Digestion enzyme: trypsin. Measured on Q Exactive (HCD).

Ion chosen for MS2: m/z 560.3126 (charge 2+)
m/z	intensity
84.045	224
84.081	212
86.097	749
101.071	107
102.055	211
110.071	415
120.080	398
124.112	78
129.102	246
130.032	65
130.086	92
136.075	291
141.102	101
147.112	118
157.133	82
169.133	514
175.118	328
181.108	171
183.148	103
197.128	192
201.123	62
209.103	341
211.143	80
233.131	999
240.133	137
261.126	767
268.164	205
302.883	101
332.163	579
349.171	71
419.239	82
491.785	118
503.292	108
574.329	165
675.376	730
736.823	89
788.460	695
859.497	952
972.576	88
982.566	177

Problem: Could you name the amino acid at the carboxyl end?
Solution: That is arginine (R).

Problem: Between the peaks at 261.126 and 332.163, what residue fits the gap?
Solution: The separation is 71.037, consistent with alanine (A) at residue mass 71.037.

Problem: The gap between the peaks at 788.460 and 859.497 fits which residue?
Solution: Between the peaks lies a gap of 71.037, matching alanine (A), for which the residue mass is 71.037.

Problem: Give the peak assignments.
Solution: y1 +R = 175.118, y4 +NTL = 503.292, y5 +A = 574.329, y6 +T = 675.376, y7 +I = 788.460, y8 +A = 859.497, y9 +L = 972.576, b2 +M[Oxidation]L = 261.126, b3 +A = 332.163, b2-CH4SO = 197.128, b3-CH4SO = 268.164, a2 = 233.131, Imm-L/I = 86.097

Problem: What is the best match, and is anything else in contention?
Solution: M[Oxidation]LAITANTLR - almost certain, 99%

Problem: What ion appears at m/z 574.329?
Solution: Ion y5 is the peak at m/z 574.329: the last 5 residues (ANTLR), charge 1+.

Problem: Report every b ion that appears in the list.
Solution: b2 and b3.

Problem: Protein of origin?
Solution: Dynamin-like GTPase OPA1, mitochondrial (Opa1, P58281), residues 886 to 895 (other genes whose proteins hold it: 1).

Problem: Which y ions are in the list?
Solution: y1, y4, y5, y6, y7, y8 and y9.